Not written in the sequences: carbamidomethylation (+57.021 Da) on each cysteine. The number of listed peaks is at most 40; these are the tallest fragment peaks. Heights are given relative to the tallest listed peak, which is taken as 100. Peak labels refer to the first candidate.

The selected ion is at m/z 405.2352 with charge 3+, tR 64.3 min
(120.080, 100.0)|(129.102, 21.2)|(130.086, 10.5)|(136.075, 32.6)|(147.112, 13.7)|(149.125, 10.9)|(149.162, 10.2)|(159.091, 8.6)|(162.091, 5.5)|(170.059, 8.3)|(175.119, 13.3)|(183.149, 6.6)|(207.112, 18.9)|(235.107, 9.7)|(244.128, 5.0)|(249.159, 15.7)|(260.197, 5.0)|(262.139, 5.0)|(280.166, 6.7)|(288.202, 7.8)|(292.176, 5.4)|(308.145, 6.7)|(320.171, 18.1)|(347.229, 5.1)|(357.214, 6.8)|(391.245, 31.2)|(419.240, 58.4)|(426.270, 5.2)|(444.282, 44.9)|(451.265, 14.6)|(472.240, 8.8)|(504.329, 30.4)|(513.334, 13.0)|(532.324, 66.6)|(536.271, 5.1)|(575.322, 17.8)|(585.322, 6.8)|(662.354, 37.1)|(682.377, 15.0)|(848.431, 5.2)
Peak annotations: {"532.32": "b4", "419.24": "b3", "136.08": "Imm-Y", "391.25": "a3", "504.33": "a4", "129.10": "y1-H2O", "320.17": "b2", "682.38": "y6", "147.11": "y1", "130.09": "y1-NH3", "472.24": "y4", "585.32": "y5", "357.21": "y3-H2O", "292.18": "a2", "536.27": "PLN[-17.0265]ID internal", "244.13": "y2-H2O", "262.14": "y2"}
Matches:
1. RYVLPLN[-17.0265]IDK - leaning
Precursor neutral mass: 1212.684 Da

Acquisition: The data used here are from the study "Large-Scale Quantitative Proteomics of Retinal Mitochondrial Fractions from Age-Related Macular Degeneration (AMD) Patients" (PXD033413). The origin of the sample is Homo sapiens. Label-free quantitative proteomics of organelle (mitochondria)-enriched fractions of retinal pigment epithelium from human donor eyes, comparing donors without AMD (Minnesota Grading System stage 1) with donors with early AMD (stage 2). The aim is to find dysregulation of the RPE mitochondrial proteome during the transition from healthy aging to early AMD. Sample conditions: material: retinal pigment epithelium, organelle-enriched fraction; clinical group: early AMD (Minnesota Grading System stage 2). For digestion, trypsin was used. The mass spectrometer was Orbitrap Fusion Lumos.